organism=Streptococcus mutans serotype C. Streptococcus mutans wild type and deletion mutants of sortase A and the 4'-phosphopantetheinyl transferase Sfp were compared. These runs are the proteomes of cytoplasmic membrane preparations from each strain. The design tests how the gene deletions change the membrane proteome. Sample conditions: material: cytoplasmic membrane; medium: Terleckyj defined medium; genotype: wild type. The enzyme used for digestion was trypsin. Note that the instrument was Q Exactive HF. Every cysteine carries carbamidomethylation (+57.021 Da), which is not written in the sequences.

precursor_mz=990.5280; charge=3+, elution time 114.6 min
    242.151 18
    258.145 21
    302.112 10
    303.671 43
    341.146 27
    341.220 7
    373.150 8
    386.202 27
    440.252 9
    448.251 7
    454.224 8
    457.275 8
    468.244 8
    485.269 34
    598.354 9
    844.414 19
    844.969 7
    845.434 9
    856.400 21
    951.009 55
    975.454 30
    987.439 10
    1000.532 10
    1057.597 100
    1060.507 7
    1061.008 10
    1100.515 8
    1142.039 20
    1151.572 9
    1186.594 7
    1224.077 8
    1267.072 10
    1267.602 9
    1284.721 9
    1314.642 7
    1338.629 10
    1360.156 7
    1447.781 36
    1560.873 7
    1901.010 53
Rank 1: SGIQVIADWVPDQIYNLPGKEVVTATR
Confidence in the match: 0.90
Close rivals: nothing close
Modified residues: none
Calculated monoisotopic mass: 2968.5658 Da
Share of listed intensity explained: 64%
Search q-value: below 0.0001
Source protein: Glucosyltransferase-S (gtfD, P49331)
Residues: 953-979
Organism: Streptococcus mutans
Observed mass: 2968.562 Da
Residues the ladder does not order: S1-I3, A7-W9, P11-D12, N16-L17, P18-V23, T24-R27
Marked peaks:
int IQ	242.151
b3+	258.145
int DW	302.112
int PDQ	341.146
int IQV	341.220
int ADW	373.150
b4+	386.202
y4+	448.251
a5+	457.275
b5-NH3+	468.244
b5+	485.269
b6+	598.354
y15++	844.969
y17++	951.009
y18++	1000.532
y10+	1057.597
y12+	1284.721
y13+	1447.781
y14+	1560.873
y17+	1901.010